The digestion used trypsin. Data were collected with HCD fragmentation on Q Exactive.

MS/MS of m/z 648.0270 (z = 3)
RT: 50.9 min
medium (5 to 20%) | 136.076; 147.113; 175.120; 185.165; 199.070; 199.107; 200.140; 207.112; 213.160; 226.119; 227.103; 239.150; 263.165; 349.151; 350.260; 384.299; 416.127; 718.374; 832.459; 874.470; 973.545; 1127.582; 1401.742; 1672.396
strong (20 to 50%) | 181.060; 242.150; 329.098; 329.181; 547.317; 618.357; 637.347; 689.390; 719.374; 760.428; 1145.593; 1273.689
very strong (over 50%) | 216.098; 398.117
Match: SQIVLQKGDVNAAATALSR
Confidence in the match: firm, 99%
Chemical formula: C82H144N26O28
Intensity explained: 61%
Matched peaks:
175.12	y(1)
185.17	int. IV-CO
199.07	b(2)-NH3
213.16	int. IV
216.10	b(2)
242.15	int. QI
329.18	b(3)
547.32	y(5)
618.36	y(6)
637.35	y(13)²⁺
689.39	y(7)
760.43	y(8)
832.46	b(17)-NH3²⁺
874.47	y(9)
973.55	y(10)
1127.58	y(12)-H2O
1145.59	y(12)
1273.69	y(13)
1401.74	y(14)